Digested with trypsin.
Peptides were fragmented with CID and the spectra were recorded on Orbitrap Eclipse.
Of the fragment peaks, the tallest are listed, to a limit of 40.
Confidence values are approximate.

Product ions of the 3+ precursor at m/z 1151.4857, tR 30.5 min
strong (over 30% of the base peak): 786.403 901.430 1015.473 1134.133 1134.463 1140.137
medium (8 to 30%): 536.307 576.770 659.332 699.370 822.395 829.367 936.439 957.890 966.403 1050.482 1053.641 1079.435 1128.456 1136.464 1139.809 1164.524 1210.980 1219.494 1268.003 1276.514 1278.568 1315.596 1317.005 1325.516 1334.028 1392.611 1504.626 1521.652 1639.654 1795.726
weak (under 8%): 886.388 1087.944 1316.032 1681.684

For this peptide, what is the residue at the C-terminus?
Lysine (K).

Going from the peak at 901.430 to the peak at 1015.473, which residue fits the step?
gap=114.043; residue=asparagine (N); residue mass=114.043

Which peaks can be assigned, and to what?
536.31: y2 | 576.77: y7 2+ | 659.33: b4 | 699.37: y3 | 786.40: y4 | 822.40: b5 | 829.37: y11 2+ | 886.39: y12 2+ | 901.43: y5 | 936.44: b6 | 957.89: y13-NH3 2+ | 966.40: y13 2+ | 1015.47: y6 | 1050.48: b7 | 1079.44: y15-NH3 2+ | 1087.94: y15 2+ | 1136.46: y16-NH3 2+ | 1164.52: b8 | 1210.98: b18-NH3 2+ | 1219.49: b18 2+ | 1268.00: b19-NH3 2+ | 1276.51: b19 2+ | 1278.57: b9 | 1315.60: y8 | 1316.03: y19 2+ | 1325.52: b20-NH3 2+ | 1334.03: b20 2+ | 1392.61: b10 | 1504.63: b11-NH3 | 1521.65: b11 | 1681.68: b12 | 1795.73: b13

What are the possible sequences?
[+229.1629]-SNNNYNNNNNEC[+57.0215]NNNNYHNDSYC[+57.0215]K[+229.1629]
Confidence: 99%
Also possible: nothing close

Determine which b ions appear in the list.
b4, b5, b6, b7, b8, b9, b10, b11, b12, b13, b18, b19 and b20.

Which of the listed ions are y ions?
y2, y3, y4, y5, y6, y7, y8, y11, y12, y13, y15 and y19.

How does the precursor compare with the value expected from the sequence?
Taking 1151.4850 as the calculated m/z, the error equals +0.6 ppm.